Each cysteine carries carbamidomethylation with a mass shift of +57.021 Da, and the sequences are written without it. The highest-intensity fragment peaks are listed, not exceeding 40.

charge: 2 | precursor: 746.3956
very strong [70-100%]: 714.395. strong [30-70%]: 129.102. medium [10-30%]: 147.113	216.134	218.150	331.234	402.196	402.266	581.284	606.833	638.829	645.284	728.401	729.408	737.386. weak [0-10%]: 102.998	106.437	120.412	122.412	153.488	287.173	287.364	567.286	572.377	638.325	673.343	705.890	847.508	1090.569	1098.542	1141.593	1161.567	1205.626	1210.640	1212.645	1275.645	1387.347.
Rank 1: SKADQDKM(ox)GIALAK
Probability correct: 99%
Other contenders: nothing close
Mods: oxidation on M8; Precursor mass error: +0.2 ppm; Matched intensity: 76%; Backbone bonds with an ion: 9 of 13; From protein: Elongation factor G (fusA, A0ABN3ZF15); Residues: 415-428; Organism: Bacillus atrophaeus
Peak annotations: 129.10 = y(1)-H2O+, 147.11 = y(1)+, 216.13 = b(2)+, 218.15 = y(2)+, 287.17 = b(3)+, 331.23 = y(3)+, 402.20 = b(4)+, 402.27 = y(4)+, 572.38 = y(6)+, 581.28 = b(11)++, 606.83 = y(12)-CH4SO++, 638.83 = y(12)++, 645.28 = b(6)+, 673.34 = b(13)++, 714.40 = prec-CH4SO++, 737.39 = prec-H2O++, 847.51 = y(8)+, 1161.57 = b(11)+, 1205.63 = y(11)+, 1210.64 = b(12)-CH4SO+

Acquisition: Sample origin: Bacillus atrophaeus ATCC 9372. Sample details: strain: ATCC 9372; material: spores; extract: SDS-PAGE single band, trypsin digest. Digested with trypsin. The instrument used was Q Exactive HF.